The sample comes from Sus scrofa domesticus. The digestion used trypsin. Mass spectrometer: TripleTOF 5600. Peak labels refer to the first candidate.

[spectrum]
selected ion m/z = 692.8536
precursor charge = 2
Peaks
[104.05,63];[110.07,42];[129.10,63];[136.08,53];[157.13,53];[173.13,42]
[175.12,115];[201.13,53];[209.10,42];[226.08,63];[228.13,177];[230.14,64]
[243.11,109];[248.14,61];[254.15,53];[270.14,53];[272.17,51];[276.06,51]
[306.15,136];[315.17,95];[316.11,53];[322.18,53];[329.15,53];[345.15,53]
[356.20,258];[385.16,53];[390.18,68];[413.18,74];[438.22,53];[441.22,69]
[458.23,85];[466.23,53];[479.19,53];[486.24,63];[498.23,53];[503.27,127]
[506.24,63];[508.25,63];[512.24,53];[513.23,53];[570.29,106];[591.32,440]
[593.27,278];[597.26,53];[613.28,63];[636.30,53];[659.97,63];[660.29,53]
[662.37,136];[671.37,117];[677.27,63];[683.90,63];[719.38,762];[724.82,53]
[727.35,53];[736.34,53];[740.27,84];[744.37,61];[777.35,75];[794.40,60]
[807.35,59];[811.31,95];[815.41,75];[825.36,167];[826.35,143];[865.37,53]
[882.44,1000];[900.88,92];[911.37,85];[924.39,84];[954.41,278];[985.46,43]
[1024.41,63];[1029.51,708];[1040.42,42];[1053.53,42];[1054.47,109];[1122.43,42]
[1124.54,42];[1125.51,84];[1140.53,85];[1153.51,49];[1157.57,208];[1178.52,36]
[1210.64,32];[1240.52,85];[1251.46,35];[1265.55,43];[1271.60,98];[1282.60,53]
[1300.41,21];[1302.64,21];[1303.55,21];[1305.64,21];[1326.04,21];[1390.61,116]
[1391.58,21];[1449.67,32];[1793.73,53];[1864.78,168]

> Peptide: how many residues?
Peptide length = 12 residues.

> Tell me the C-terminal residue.
Arginine [R].

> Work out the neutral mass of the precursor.
First m/z − 1.00728, then × 2: 1383.693 Da.

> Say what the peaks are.
175.12 (y1); 322.18 (y2); 591.32 (y5); 662.37 (y6); 719.38 (y7); 882.44 (y8); 1029.51 (y9); 1157.57 (y10); 1271.60 (y11); 636.30 (y11^2+); 228.13 (b2); 356.20 (b3); 503.27 (b4); 794.40 (b7); 1140.53 (y10-17); 570.29 (y10-18^2+); 486.24 (b4-17); 777.35 (b7-17); 243.11 (internal-NQ); 390.18 (internal-NQF); 136.08 (immonium Y)

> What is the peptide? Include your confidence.
INQFYGAPTAFR (confidence 99%)

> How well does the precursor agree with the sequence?
Calculated m/z: 692.8540; error: -0.6 ppm.

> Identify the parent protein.
Acetyl-coenzyme A synthetase (ACSS1, A0A4X1V6Y3), residues 365 to 376; the same sequence is also encoded elsewhere (other genes: 7).

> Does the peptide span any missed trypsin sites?
Missed sites: 0.

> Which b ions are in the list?
b2, b3, b4 and b7.